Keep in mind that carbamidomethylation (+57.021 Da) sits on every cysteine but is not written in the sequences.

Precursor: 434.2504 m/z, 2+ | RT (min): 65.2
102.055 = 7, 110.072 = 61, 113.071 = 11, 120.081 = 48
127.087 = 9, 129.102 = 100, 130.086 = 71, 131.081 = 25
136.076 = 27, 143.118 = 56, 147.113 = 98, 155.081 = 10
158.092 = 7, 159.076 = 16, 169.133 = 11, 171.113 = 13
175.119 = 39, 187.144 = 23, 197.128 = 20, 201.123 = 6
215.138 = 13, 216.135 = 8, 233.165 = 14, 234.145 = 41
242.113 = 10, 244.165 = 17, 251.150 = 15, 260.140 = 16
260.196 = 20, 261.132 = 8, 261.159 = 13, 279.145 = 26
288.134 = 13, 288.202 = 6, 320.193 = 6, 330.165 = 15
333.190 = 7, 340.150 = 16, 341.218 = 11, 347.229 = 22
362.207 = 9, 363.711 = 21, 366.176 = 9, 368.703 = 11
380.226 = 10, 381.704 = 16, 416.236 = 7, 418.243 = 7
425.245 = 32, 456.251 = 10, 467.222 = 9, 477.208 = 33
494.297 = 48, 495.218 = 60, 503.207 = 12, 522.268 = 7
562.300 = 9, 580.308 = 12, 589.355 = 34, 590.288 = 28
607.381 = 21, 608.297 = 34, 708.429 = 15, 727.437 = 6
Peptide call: [Formyl]-IHSEILK (high, 90%)
Modifications: formylation on the N-terminus
Formula: C39H66N10O12
Calculated monoisotopic mass: 866.4862 Da
Explained intensity: 49%
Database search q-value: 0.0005
Neutral mass: 866.486 Da
Ions assigned: 102.055 (imm(E)), 110.072 (imm(H)), 129.102 (y1-H2O), 130.086 (y1-NH3), 147.113 (y1), 251.150 (a2), 260.196 (y2), 261.132 (b2-H2O), 279.145 (b2), 330.165 (internal-SEI), 363.711 (y6++), 366.176 (b3), 425.245 (precursor-H2O++), 467.222 (a4), 477.208 (b4-H2O), 495.218 (b4), 580.308 (a5), 589.355 (y5), 590.288 (b5-H2O), 608.297 (b5)

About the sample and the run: Origin (species): Mus musculus. Conditions of this sample: genotype: wild type; material: skeletal muscle; extract: integral membrane fraction (carbonate-extracted); time: adult. Protein digestion was performed with trypsin.